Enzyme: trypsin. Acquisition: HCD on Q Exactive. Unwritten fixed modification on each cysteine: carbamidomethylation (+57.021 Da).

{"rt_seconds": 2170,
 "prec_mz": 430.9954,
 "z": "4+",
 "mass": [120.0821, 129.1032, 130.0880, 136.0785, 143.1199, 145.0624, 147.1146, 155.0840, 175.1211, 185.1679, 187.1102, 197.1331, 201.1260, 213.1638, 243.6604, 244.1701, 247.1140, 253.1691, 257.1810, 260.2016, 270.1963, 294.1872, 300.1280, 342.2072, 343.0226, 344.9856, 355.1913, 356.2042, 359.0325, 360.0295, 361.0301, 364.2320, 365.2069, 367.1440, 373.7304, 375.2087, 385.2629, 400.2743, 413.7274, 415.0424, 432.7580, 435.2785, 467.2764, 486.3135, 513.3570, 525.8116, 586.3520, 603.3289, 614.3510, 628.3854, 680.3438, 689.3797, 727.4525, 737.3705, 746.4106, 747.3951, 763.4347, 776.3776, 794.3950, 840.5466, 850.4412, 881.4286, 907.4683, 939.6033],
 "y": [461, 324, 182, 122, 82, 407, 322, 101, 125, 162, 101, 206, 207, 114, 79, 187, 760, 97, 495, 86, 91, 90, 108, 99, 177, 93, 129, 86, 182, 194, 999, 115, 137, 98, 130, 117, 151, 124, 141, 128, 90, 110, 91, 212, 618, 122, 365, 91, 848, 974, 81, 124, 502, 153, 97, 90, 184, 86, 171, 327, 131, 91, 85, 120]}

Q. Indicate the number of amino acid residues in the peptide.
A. 16 residues.

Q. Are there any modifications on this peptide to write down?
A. No, none to report.

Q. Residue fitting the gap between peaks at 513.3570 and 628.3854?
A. The distance between the peaks is 115.0284, which fits the residue mass of aspartate (D), 115.0269.

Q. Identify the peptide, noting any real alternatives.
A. SGGTDNHLVLVDLRPK
Certainty: near certain

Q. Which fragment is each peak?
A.
129.10 y1-H2O
130.09 y1-NH3
145.06 b2
147.11 y1
244.17 y2
257.18 y4++
364.23 y6++
400.27 y3
435.28 y11+++
513.36 y4
628.39 y5
727.45 y6
840.55 y7
881.43 b9
939.60 y8